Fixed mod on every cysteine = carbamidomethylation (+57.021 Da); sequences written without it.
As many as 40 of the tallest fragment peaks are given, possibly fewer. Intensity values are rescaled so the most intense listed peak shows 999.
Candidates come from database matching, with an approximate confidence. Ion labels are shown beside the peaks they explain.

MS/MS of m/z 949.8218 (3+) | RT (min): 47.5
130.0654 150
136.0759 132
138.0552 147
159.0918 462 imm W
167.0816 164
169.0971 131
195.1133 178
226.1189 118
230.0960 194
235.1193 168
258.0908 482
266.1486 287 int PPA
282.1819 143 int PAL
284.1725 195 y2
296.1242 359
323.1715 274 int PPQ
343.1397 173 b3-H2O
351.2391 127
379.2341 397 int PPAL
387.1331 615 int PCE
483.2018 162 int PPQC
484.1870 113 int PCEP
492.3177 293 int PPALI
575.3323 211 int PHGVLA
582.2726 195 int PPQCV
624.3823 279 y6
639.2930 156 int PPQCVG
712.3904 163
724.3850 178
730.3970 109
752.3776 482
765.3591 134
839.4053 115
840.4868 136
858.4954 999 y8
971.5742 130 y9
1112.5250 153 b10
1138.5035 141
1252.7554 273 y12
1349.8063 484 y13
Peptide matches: {"WSSPPQCVGIPCEPPALIPHGVLAHK": "probable, 90%"}
Elemental formula: C129H199N35O34S2; Bonds covered: 7 of 25; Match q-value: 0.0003; Protein's organism: Equus caballus; Precursor neutral mass: 2846.444 Da; Residues whose order the peaks leave open: W1-I10, P11-E13, P15-L17, P19-H20, G21-A24, H25-K26

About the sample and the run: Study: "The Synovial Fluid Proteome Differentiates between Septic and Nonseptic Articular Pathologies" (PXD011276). Species sampled: Equus caballus. Experimental condition: material: synovial fluid; health: healthy; collection: post mortem, abattoir; extract: ProteoMiner low-abundance protein enrichment, on-bead tryptic digest. Cleaved with trypsin. Instrument for these spectra: Q Exactive.